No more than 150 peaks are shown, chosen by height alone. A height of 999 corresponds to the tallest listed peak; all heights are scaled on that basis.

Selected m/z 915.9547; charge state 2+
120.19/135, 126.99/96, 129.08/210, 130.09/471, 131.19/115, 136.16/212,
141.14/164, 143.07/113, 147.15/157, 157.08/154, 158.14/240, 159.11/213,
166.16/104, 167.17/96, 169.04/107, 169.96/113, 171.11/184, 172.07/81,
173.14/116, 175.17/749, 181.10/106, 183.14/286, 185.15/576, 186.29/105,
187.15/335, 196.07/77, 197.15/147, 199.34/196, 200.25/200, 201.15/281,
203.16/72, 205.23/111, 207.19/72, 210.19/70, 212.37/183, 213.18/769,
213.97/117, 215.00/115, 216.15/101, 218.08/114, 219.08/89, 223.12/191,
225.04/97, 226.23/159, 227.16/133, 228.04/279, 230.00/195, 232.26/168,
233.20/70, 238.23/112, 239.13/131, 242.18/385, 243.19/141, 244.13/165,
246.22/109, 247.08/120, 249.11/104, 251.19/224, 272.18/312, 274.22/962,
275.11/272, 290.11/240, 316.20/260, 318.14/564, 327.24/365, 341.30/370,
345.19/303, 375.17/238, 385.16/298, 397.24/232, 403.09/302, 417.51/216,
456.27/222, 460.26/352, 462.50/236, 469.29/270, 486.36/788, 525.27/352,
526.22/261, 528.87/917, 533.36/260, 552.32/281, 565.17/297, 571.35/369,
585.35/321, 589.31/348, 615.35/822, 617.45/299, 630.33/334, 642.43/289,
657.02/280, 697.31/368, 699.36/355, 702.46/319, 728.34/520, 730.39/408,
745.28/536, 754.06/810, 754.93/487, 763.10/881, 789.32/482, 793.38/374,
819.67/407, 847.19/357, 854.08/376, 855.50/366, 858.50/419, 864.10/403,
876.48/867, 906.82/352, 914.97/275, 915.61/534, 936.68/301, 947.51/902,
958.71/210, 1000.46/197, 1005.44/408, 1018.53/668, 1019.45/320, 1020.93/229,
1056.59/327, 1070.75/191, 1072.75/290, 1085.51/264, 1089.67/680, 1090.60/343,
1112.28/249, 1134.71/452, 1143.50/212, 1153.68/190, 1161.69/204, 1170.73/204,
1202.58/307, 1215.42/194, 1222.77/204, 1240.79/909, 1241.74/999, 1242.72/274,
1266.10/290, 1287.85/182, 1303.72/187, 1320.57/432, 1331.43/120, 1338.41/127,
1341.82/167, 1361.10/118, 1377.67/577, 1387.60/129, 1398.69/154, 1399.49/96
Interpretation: VLLQGWEQFDEPVDR (0.98)
Elemental formula: C83H123N21O26; Explained intensity: 17%; Measured neutral mass: 1829.895 Da; Order taken from the database: V1-L2, L3-Q4, Q8-F9, P12-V13
Fragment ions: 615.35 (y(5)), 486.36 (y(4)), 213.18 (b(2)), 175.17 (y(1)), 1377.67 (y(11)), 185.15 (a(2)), 1134.71 (y(9)), 1320.57 (y(10)), 730.39 (y(6)), 1005.44 (y(8)), 697.31 (b(6)), 906.82 (parent-H2O 2+), 469.29 (y(4)-NH3), 158.14 (y(1)-NH3), 290.11 (y(2)), 159.11 (imm. W), 120.19 (imm. F), 196.07 (b(2)-NH3)

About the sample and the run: The sample comes from Mycolicibacterium smegmatis. Sample details: material: whole cells; medium: Middlebrook 7H9; time: mid-exponential phase (OD600 0.8); genotype: wild type. Proteolysis: trypsin. Spectrometer: Orbitrap Fusion. Fragment m/z values are accurate only to about 0.5.